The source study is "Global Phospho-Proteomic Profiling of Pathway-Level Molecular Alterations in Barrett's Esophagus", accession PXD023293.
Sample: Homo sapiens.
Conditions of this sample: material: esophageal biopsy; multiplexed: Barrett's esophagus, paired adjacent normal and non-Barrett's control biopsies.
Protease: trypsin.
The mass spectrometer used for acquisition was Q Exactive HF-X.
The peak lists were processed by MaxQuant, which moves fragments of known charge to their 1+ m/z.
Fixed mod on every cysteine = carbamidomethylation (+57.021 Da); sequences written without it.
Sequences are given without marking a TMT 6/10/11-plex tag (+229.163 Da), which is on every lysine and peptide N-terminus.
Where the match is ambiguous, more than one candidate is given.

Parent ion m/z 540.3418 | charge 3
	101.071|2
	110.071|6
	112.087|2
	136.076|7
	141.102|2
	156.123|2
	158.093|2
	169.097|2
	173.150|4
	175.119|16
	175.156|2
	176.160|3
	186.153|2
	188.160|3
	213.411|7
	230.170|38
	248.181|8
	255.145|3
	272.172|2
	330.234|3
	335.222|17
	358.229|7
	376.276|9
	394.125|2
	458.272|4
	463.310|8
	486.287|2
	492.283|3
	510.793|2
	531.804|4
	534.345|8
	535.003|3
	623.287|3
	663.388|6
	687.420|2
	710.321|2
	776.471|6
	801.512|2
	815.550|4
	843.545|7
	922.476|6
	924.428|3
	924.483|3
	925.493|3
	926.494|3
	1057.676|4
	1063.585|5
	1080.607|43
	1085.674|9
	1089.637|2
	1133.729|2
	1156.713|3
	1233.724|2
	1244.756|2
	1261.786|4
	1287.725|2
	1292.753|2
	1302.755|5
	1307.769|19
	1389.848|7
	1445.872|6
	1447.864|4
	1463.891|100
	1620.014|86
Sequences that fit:
* QQKLEASK (prob. 90%)
Modified residues: only the fixed ones | Elemental formula: C63[13C]12H130N15[15N]3O20 | Calculated mass: 1618.0022 Da | Mass error: +0.8 ppm | Matched intensity: 23% | Backbone bonds with an ion: 7 of 7 | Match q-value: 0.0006 | Source protein: Kallistatin (SERPINA4, P29622) | Protein positions: 354-361 | Neutral mass: 1618.004 Da | Residues whose order the peaks leave open: none
Assignments:
376.276 → y1+
463.310 → y2+
534.345 → y3+
663.388 → y4+
776.471 → y5+
1133.729 → y6+
1261.786 → y7+
358.229 → b1+
486.287 → b2+
843.545 → b3+
1085.674 → b5+
1156.713 → b6+
1244.756 → y7-NH3+
330.234 → a1+
815.550 → a3+
1057.676 → a5+
101.071 → immonium Q
230.170 → tag ion